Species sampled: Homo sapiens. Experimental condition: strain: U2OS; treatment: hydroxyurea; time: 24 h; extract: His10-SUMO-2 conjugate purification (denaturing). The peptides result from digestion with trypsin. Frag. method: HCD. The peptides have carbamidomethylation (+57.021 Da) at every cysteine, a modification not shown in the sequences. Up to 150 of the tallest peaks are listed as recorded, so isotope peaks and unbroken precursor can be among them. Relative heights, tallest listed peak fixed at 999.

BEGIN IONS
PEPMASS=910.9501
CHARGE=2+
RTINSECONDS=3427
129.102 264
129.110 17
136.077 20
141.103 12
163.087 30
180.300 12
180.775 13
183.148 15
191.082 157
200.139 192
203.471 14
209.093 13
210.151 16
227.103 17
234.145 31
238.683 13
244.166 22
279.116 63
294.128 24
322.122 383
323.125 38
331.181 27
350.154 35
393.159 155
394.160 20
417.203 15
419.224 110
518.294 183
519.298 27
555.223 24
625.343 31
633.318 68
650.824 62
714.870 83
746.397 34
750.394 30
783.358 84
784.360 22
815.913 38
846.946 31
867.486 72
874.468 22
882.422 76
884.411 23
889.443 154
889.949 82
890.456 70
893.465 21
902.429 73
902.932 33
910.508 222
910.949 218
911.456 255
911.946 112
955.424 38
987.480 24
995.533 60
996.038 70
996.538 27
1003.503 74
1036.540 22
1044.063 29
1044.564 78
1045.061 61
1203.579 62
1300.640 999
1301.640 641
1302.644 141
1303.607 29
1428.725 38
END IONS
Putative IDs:
1. [Carbamyl]-FMAKPAEEQLDVGQSK - 0.99
Calculated monoisotopic mass: 1819.8774 Da
Precursor error: +4.5 ppm
From protein: Centromere protein C (CENPC, Q03188)
Location: 425-440
Organism: Homo sapiens
Observed mass: 1819.886 Da
Order not shown by the fragments: A6-E7, G13-Q14, S15-K16
Assignments:
m/z 1300.640: y12
m/z 1301.640: y12 13C
m/z 322.122: b2
m/z 129.102: y1-H2O
m/z 911.456: precursor++ 13C
m/z 910.949: precursor++
m/z 200.139: int AK
m/z 518.294: y5
m/z 191.082: b1
m/z 393.159: b3
m/z 1302.644: y12 13C2
m/z 419.224: y4
m/z 714.870: y13++
m/z 1003.503: y9
m/z 902.429: precursor-NH3++
m/z 633.318: y6
m/z 650.824: y12++
m/z 1203.579: y11
m/z 815.913: y15++
m/z 1428.725: y13
m/z 323.125: b2 13C
m/z 746.397: y7
m/z 902.932: precursor-NH3++ 13C
m/z 234.145: y2
m/z 750.394: y14++
m/z 163.087: a1
m/z 1303.607: b11
m/z 331.181: int MAK
m/z 519.298: y5 13C
m/z 294.128: a2
m/z 874.468: y8
m/z 394.160: b3 13C